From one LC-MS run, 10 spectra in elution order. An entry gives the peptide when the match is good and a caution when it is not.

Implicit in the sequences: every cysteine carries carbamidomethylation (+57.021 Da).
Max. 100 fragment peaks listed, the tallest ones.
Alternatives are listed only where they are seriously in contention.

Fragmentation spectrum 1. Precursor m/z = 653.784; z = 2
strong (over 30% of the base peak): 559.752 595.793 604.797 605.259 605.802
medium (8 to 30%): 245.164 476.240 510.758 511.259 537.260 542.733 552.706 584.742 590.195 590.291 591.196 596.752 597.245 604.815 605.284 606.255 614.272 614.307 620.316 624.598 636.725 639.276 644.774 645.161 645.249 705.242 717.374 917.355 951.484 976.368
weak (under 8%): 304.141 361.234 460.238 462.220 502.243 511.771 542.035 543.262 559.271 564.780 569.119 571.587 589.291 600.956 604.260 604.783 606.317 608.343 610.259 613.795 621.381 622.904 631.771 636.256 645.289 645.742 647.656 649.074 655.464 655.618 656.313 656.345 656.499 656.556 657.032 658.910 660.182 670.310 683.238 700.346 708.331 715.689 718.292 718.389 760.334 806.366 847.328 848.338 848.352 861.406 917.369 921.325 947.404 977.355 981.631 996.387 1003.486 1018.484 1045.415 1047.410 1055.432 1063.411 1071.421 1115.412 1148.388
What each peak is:
460.238 y4+
476.240 y8++
510.758 y9-H3PO4++
511.259 y9-H3PO4++ isotope
559.752 y9++
589.291 y5+
590.195 b5+
604.797 precursor-H3PO4++
620.316 b6-H3PO4+
644.774 precursor-H2O++
700.346 y6-NH3+
708.331 internal-PHKEES
717.374 y6+
718.292 b6+
847.328 b7+
951.484 y8+
976.368 b8+
1045.415 b9-H2O+
1063.411 b9+
Peptide candidates: {"TSS[+79.9663]PHKEESPK": 0.98}
Formula: C51H84N15O23P | Taxon: Homo sapiens

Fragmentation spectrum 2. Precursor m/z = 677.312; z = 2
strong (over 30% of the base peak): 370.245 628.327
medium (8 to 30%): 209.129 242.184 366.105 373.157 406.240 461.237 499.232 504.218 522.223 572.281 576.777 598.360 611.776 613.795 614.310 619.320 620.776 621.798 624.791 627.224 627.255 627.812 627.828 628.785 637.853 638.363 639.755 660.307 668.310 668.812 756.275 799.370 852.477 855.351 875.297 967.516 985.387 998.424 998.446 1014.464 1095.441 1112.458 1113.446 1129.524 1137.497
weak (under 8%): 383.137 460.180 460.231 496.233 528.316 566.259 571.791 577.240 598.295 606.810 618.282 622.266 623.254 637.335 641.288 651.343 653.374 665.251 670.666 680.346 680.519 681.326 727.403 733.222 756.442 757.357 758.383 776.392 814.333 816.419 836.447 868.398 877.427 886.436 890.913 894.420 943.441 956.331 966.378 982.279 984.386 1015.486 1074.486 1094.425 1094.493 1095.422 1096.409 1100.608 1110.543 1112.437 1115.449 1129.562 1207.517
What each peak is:
242.184 b2+
366.105 internal-S[+79.9663]PT
370.245 b3+
460.231 y4+
496.233 b8++
571.791 y10-H3PO4++
598.360 b5+
611.776 y10-H2O++
620.776 y10++
628.327 precursor-H3PO4++
668.310 precursor-H2O++
668.812 precursor-NH3++
727.403 b6+
756.275 y6+
855.351 y7+
966.378 y8-H2O+
984.386 y8+
1014.464 y9-H3PO4+
1074.486 b9-H2O+
1094.425 y9-H2O+
1095.422 y9-NH3+
1112.458 y9+
1207.517 b10+
Peptide candidates: {"IKQEVES[+79.9663]PTDK": 0.95}
Formula: C54H93N14O24P | Taxon: Homo sapiens

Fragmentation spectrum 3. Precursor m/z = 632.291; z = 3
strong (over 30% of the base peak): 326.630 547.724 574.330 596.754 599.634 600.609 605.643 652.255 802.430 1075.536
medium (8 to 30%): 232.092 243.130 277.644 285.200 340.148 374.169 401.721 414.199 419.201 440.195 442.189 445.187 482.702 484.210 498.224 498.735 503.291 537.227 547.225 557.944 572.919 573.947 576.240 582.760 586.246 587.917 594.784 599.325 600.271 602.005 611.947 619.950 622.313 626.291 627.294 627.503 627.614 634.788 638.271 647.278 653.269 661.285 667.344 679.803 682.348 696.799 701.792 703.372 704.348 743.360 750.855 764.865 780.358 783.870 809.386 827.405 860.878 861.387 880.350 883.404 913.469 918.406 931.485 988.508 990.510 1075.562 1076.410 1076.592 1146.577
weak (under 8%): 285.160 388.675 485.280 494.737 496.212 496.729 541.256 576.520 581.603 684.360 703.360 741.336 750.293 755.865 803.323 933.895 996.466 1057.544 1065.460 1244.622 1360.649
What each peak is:
277.644 b5-H3PO4++
326.630 b5++
401.721 y7++
442.189 internal-PASGE
445.187 b8-H2O++
482.702 b9++
485.280 y4-H2O+
503.291 y4+
537.227 b4+
541.256 internal-PASGEV
547.225 b10++
574.330 y5+
596.754 b11++
599.634 precursor-H3PO4+++
622.313 y12++
626.291 precursor-H2O+++
652.255 b5+
661.285 b12++
696.799 b13++
703.372 y6+
802.430 y7+
803.323 b7-NH3+
809.386 b8-H3PO4+
860.878 b16++
861.387 y16-NH3++
913.469 y8-H2O+
931.485 y8+
988.508 y9+
1057.544 y10-H2O+
1075.536 y10+
1076.410 b10-NH3+
1146.577 y11+
Peptide candidates: {"RRGS[+79.9663]DPASGEVEASQLR": 0.99}
Formula: C72H124N27O31P | Taxon: Homo sapiens

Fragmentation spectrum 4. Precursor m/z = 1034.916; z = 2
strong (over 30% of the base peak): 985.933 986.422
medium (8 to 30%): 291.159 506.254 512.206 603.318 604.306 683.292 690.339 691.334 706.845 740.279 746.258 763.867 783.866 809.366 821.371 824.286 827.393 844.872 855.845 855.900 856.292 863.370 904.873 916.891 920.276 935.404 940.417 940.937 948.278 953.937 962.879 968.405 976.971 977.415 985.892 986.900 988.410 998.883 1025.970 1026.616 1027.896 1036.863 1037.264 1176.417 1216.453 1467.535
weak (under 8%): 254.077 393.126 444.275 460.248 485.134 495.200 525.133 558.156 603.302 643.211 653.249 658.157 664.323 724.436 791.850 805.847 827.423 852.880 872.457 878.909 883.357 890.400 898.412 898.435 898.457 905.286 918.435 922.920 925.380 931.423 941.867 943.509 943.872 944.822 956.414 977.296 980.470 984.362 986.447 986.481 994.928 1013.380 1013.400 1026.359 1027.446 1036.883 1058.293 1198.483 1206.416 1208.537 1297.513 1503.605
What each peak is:
291.159 y3+
506.254 y5+
603.302 y6+
658.157 b6+
690.339 y7+
827.393 y8+
898.435 y9+
935.404 y19-H2O++
985.933 precursor-H3PO4++
1058.293 b10+
Peptide candidates: {"T[+79.9663]CSDGGPSSELAHSPTNSGK": 0.60, "TCS[+79.9663]DGGPSSELAHSPTNSGK": 0.15, "TCSDGGPSS[+79.9663]ELAHSPTNSGK": 0.10, "TCSDGGPS[+79.9663]SELAHSPTNSGK": 0.05}
These differ only in where the modification sits.
Taxon: Homo sapiens

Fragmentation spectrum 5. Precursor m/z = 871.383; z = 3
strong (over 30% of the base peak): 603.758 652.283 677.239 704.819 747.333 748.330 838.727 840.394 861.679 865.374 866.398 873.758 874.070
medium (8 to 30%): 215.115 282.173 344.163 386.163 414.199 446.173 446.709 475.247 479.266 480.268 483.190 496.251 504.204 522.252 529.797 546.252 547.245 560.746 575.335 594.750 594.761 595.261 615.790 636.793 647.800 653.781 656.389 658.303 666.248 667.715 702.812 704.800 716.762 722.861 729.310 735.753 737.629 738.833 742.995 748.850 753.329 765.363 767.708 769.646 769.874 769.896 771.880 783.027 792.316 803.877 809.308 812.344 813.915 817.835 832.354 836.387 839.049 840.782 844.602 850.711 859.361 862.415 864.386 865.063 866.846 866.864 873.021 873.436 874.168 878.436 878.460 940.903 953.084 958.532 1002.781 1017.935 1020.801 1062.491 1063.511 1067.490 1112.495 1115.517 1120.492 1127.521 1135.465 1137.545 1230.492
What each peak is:
215.115 y2-NH3+
594.761 b10-H2O++
595.261 b10-H2O++ isotope
603.758 b10++
652.283 b11++
677.239 b5+
738.833 y13-NH3++
747.333 y13++
803.877 y14++
817.835 b14-NH3++
838.727 precursor-H3PO4+++
862.415 y7+
865.374 precursor-H2O+++
866.864 b15-H2O++
Peptide candidates: {"ES[+79.9663]RSHESLLSPCSTVECLDLGR": 0.40, "ESRS[+79.9663]HESLLSPCSTVECLDLGR": 0.35, "ESRSHES[+79.9663]LLSPCSTVECLDLGR": 0.10}
These differ only in where the modification sits.
Taxon: Homo sapiens

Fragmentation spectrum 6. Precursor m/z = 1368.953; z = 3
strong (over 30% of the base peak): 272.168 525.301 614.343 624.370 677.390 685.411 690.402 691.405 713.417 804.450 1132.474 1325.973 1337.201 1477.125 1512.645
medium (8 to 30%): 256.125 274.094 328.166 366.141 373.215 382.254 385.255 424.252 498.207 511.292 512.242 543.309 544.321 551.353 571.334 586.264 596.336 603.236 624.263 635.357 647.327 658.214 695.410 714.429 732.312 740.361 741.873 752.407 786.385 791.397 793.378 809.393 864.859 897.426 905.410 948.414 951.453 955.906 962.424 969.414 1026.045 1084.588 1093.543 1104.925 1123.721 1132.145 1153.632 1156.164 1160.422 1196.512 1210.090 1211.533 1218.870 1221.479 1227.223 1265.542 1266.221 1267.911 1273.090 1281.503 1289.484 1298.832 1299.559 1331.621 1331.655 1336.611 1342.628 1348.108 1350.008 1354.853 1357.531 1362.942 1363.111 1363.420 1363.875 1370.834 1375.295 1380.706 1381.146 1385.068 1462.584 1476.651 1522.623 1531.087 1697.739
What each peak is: nothing assigned
Peptide candidates: unknown

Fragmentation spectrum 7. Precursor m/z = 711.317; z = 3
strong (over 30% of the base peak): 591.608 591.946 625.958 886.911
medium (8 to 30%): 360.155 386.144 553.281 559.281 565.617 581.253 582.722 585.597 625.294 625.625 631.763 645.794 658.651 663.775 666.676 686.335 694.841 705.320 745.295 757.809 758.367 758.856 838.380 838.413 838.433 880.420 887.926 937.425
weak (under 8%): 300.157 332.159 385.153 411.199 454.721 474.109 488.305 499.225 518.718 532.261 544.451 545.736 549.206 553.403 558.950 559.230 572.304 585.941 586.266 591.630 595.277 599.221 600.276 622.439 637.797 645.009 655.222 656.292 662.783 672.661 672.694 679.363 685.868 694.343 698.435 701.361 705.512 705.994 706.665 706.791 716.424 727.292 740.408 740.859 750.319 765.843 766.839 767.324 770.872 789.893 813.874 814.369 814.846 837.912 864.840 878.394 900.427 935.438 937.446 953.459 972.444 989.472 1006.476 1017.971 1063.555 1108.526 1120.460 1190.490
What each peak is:
300.157 internal-LAD
332.159 a3+
360.155 b3+
532.261 y10-H3PO4++
545.736 y9++
581.253 y10++
591.608 y15+++
591.946 y15+++ isotope
599.221 b5-H2O+
625.294 y16+++
625.625 y16+++ isotope
625.958 y16+++ 2nd isotope
637.797 y11++
694.343 y12++
705.320 precursor-H2O+++
727.292 b6-H2O+
740.408 y7-H3PO4+
745.295 b6+
750.319 y6-NH3+
758.367 y13++
838.380 y7+
878.394 y15-NH3++
886.911 y15++
937.425 y16++
953.459 b8-H2O+
Peptide candidates: {"[-17.0265]-QFTPCQLLADHANS[+79.9663]PNKK": 0.90}
Formula: C89H139N26O31PS | Taxon: Homo sapiens

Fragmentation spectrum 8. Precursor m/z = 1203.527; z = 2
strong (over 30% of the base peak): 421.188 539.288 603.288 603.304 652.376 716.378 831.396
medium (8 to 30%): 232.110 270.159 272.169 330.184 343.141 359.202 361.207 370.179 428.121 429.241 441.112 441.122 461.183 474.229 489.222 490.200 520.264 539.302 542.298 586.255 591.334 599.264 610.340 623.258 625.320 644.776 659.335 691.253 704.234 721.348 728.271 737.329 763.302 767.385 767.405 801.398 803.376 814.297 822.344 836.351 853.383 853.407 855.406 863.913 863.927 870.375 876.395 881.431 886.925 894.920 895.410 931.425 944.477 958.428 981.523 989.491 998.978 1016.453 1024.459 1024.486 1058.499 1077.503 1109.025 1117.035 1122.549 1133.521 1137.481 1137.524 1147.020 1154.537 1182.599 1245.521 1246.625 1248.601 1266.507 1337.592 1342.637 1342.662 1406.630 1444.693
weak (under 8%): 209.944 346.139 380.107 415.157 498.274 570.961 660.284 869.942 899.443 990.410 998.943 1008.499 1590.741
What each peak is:
272.169 y2+
359.202 y3+
421.188 b3+
520.264 b4+
539.288 y5-CH4SO+
586.255 y5-NH3+
603.288 y5+
652.376 y6-CH4SO+
716.378 y6+
767.405 y7-CH4SO+
801.398 b7-H3PO4+
831.396 y7+
853.407 y15++
894.920 y16-H3PO4++
944.477 y8+
1024.459 y18-H3PO4++
1154.537 precursor-H3PO4++
1182.599 y11-CH4SO+
1246.625 y11+
1342.637 y12-CH4SO+
1406.630 y12+
1590.741 y14-H2O+
Peptide candidates: {"FICVT[+79.9663]PTTCSNTIDLPM[+15.9949]SPR": 0.80, "FICVTPTT[+79.9663]CSNTIDLPM[+15.9949]SPR": 0.10, "FICVTPT[+79.9663]TCSNTIDLPM[+15.9949]SPR": 0.05}
These differ only in where the modification sits.
Taxon: Homo sapiens

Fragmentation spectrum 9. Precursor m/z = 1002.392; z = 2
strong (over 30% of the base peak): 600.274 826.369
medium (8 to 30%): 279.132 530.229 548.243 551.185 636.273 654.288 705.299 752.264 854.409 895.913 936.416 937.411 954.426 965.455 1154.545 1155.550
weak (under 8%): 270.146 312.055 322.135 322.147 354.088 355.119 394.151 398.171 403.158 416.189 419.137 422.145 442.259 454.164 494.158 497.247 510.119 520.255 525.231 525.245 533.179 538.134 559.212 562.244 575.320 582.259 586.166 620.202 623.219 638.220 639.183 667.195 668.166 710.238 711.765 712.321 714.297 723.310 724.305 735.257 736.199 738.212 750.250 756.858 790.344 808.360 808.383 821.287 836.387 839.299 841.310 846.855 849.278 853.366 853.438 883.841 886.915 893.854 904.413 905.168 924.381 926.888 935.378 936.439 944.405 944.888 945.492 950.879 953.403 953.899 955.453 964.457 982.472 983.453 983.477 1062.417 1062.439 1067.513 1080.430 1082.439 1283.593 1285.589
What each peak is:
270.146 b3-H3PO4+
279.132 y2+
322.147 internal-PSH
403.158 internal-WES
416.189 y3+
548.243 internal-PEPSH
582.259 y5-H2O+
600.274 y5+
623.219 b5-H3PO4+
752.264 b6-H3PO4+
808.360 y7-H2O+
826.369 y7+
839.299 b7-H3PO4+
936.416 y8-H2O+
937.411 y8-NH3+
953.403 precursor-H3PO4++
953.899 precursor-H3PO4++ isotope
954.426 y8+
1067.513 y9+
1080.430 b9-H3PO4+
1154.545 y10+
1155.550 y10+ isotope
1283.593 y11+
Peptide candidates: {"LS[+79.9663]SS[+79.9663]WESLQPEPSHPY": 0.45, "LSS[+79.9663]S[+79.9663]WESLQPEPSHPY": 0.45, "LS[+79.9663]S[+79.9663]SWESLQPEPSHPY": 0.05}
These differ only in where the modification sits.
Taxon: Homo sapiens

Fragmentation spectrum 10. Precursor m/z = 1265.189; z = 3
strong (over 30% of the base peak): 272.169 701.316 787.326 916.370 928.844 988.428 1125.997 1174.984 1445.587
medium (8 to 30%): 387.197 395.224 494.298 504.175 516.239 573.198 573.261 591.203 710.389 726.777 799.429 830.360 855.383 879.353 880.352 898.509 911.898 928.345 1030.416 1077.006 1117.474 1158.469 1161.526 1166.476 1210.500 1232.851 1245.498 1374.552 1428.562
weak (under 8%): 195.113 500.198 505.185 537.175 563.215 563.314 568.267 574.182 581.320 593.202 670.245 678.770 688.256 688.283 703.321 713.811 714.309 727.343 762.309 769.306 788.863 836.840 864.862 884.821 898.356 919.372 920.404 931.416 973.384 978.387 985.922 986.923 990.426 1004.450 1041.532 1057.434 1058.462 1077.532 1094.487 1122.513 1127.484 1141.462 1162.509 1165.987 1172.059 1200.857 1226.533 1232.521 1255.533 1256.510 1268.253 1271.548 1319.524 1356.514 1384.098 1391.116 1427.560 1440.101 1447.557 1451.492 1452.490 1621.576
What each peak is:
195.113 internal-PP
272.169 y2+
387.197 y3+
494.298 internal-PPSLV
504.175 b4+
516.239 y4+
563.215 a5+
568.267 internal-PVEGGQ
573.198 b5-H2O+
573.261 y5+
591.203 b5+
670.245 b6-H2O+
688.256 b6+
701.316 y6+
726.777 y13-H3PO4++
762.309 y14-H3PO4++
769.306 b7-H2O+
787.326 b7+
830.360 y7+
879.353 y16-H3PO4++
884.821 y15++
898.356 b8-H2O+
916.370 b8+
928.345 y16++
928.844 y16++ isotope
931.416 y8+
973.384 b9+
988.428 y9+
1030.416 b10+
1117.474 y10+
1125.997 y21-H3PO4++
1158.469 b11+
1161.526 y22-H3PO4++
1165.987 y21-H2O++
1166.476 y21-NH3++
1174.984 y21++
1210.500 y22++
1232.521 precursor-H3PO4+++
1232.851 precursor-H3PO4+++ isotope
1245.498 b12+
1356.514 b13-H2O+
1374.552 b13+
1427.560 b14-H2O+
1428.562 b14-NH3+
1445.587 b14+
1621.576 y14+
Peptide candidates: {"ECVDSPVEGGQSEAPPSLVSFAVS[+79.9663]S[+79.9663]EGTEQGEDPR": 0.95}
Formula: C150H235N41O68P2S | Taxon: Homo sapiens

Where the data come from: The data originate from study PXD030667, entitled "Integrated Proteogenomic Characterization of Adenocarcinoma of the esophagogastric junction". Material from Homo sapiens was analysed. Protein digestion was performed with trypsin. For these measurements the instrument was autoflex.